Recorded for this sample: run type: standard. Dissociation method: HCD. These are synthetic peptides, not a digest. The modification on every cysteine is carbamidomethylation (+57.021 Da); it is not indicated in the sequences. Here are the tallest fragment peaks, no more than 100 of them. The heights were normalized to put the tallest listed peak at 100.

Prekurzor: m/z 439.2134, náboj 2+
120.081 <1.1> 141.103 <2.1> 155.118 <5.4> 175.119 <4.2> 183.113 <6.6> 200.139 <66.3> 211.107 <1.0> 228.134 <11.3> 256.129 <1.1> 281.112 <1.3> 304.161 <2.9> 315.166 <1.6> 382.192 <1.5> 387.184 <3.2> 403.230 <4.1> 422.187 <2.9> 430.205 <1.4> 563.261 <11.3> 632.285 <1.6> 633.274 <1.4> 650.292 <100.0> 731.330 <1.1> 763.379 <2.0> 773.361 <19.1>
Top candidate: NISCVER
Reliability: 0.99
Molecular formula: C34H60N12O13S; Theoretical neutral mass: 876.4124 Da; Share of listed intensity explained: 82%; Observed mass: 876.412 Da
Ions assigned: y1 (175.119), a2 (200.139), b2-NH3 (211.107), b2 (228.134), y2 (304.161), b3 (315.166), y6^2+ (382.192), y3 (403.230), precursor-H2O^2+ (430.205), y4 (563.261), y5-H2O (632.285), y5 (650.292), y6 (763.379)